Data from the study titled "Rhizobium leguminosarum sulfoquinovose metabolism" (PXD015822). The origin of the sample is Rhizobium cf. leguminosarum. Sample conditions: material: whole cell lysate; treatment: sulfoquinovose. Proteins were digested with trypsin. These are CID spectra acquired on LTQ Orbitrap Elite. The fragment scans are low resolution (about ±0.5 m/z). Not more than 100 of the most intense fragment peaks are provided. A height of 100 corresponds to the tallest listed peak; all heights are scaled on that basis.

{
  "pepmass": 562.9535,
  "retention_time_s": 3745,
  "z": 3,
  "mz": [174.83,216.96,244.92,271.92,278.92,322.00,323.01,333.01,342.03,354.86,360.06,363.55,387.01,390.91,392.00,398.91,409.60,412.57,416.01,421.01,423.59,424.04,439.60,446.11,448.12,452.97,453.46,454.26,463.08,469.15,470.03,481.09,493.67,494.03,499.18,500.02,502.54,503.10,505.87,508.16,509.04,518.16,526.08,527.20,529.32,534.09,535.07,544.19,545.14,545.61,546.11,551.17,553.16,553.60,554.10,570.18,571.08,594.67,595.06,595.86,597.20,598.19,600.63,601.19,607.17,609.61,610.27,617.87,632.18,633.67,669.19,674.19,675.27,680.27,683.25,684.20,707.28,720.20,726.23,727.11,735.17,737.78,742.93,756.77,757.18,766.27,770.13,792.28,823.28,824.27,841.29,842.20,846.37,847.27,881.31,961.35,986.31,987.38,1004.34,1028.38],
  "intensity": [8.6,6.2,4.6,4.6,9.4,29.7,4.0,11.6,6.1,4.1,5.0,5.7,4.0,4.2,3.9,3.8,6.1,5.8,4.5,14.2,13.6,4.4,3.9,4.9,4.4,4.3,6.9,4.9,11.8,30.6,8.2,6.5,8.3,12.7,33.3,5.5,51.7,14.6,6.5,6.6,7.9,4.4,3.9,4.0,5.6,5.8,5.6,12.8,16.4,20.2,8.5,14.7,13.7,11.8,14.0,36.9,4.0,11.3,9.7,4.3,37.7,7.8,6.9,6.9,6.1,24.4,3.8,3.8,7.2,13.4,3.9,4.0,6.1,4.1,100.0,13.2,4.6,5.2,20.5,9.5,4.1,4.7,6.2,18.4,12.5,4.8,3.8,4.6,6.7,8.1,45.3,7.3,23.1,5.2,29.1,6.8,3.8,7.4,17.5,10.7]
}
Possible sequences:
* KAEAVALYDEQFFR | 0.99
Molecular formula: C78H115N19O23
Theoretical neutral mass: 1685.8413 Da
Precursor error: -1.6 ppm
Neutral mass: 1685.839 Da
Residues the ladder does not order: K1-V5
Peak annotations:
683.25  b12^2 or b7
502.54  y7^2
841.29  y6
597.20  y4
570.18  b6
499.18  b5
469.15  y3
322.00  y2
609.61  b11^2
846.37  b8
726.23  y5
545.61  b10^2
756.77  b13^2
1004.34  y7
553.16  b6-NH3
423.59  b8^2
594.67  y9^2
727.11  y5+i
493.67  y7-H2O^2
470.03  y3+i
824.27  y6-NH3
598.19  y4+i
842.20  y6+i
961.35  b9
823.28  y6-H2O
500.02  b5+i
847.27  b8+i
571.08  b6+i